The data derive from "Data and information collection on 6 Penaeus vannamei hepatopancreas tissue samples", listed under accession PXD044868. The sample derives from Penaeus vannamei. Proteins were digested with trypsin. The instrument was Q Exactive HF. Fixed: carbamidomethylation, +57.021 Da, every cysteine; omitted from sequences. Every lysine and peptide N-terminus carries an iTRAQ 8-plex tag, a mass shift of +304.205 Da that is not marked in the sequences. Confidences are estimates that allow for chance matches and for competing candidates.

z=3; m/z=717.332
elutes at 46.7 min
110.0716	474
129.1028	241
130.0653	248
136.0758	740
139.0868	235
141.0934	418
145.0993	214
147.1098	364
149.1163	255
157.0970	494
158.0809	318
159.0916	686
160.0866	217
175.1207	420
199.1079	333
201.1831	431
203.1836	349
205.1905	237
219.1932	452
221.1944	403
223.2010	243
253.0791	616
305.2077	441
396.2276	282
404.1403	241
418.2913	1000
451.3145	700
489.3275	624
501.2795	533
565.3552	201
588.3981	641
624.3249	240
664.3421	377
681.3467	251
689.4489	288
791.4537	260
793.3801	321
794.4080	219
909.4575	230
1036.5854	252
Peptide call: GFDGLDM(ox)DWEYPTQR [95%]; alternatively GFDGLDMDW(ox)EYPTQR [5%]
The fragments leave the site open.
PTMs: oxidation on M7 | Formula: C88[13C]7H136N23[15N]O31S | Explained intensity: 25% | Cleavages seen: 7 of 14 | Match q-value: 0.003 | Precursor neutral mass: 2148.974 Da | Specificity: one end was not made by the enzyme
Marked peaks, taking the likeliest candidate: 136.0758 is immonium Y; 159.0916 is immonium W; 175.1207 is y1; 501.2795 is y4; 624.3249 is b3; 664.3421 is y5; 681.3467 is b4; 793.3801 is y6; 909.4575 is b6